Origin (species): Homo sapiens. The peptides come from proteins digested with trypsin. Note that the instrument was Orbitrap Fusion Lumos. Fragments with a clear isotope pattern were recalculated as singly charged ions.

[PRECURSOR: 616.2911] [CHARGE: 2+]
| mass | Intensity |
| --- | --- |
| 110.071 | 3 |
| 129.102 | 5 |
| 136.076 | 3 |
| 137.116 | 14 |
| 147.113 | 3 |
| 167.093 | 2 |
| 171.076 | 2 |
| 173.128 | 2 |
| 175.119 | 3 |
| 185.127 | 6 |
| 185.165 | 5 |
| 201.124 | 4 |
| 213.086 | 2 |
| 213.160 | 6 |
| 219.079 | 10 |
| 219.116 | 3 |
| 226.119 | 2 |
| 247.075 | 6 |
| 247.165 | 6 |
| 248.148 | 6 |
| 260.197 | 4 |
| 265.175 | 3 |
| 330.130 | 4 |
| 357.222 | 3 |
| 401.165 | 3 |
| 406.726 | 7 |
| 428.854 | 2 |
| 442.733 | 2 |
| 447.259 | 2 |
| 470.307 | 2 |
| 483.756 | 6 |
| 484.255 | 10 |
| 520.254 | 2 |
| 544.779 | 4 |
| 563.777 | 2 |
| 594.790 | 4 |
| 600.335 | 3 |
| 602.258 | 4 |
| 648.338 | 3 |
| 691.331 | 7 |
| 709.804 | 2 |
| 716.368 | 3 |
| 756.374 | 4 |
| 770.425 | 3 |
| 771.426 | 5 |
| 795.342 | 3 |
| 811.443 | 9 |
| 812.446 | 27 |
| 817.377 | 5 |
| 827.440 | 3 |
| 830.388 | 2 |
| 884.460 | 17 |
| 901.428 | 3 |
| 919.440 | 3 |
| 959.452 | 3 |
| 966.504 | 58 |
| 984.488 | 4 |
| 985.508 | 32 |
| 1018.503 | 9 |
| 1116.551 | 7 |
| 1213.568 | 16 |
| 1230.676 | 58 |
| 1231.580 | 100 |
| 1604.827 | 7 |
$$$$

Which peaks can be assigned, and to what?
y1 +R[Label:13C(6)15N(4)] at 185.127, y3 +VY at 447.259, y5 +ED at 691.331, y6 +K[Label:13C(6)15N(2)] at 827.440, y7 +G at 884.460, y7++ at 442.733, y8 +T at 985.508, y9 +M at 1116.551, b2 +DM at 247.075, y8-H2O++ at 484.255, a2 at 219.079, precursor at 1231.580, imm(Y) at 136.076

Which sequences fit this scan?
DMTGK[Label:13C(6)15N(2)]EDVYR[Label:13C(6)15N(4)]
Confidence: 99%

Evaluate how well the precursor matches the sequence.
From the calculated m/z, 616.2908, an error of +0.6 ppm follows.